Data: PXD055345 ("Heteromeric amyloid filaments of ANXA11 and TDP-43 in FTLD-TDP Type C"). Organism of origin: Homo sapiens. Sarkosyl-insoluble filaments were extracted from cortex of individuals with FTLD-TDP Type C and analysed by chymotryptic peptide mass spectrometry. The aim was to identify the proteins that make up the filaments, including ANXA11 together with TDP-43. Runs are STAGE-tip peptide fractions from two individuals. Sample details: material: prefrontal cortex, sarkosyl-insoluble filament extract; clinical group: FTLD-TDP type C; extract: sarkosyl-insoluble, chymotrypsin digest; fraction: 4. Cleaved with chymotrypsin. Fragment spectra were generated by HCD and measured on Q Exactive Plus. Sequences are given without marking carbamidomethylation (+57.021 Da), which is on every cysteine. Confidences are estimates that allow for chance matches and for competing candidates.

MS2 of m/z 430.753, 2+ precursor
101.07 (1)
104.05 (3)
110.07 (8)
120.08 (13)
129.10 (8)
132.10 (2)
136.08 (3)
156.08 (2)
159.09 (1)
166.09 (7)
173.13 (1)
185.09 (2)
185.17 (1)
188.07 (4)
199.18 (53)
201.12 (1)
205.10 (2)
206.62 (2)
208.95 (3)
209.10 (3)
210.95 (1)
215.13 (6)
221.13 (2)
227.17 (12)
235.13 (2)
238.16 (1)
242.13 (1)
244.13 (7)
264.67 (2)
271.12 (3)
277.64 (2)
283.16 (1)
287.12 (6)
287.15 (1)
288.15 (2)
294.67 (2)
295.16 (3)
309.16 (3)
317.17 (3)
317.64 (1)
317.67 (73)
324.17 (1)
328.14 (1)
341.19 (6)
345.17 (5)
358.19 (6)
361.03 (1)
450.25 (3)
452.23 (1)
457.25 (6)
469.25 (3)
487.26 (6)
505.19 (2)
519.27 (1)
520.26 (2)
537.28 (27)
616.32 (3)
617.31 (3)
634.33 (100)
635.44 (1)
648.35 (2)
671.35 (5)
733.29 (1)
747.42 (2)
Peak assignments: 101.07 is imm(Q), 120.08 is imm(F), 166.09 is y1, 185.09 is int(PS), 199.18 is a2, 227.17 is b2, 309.16 is y5-17^2, 317.67 is y5^2, 341.19 is int(PSR), 450.25 is y3, 469.25 is int(PSRQ), 519.27 is y4-18, 520.26 is y4-17, 537.28 is y4, 616.32 is y5-18, 617.31 is y5-17, 634.33 is y5, 747.42 is y6
Shortlist:
1. LLPSRQF 0.99
Modifications: none
Chemical formula: C40H65N11O10
Bonds covered: 5 of 6
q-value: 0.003
Protein: Small ribosomal subunit protein uS8 (RPS15A, P62244)
Location: 93-99
Taxon: Homo sapiens
Neutral mass: 859.491 Da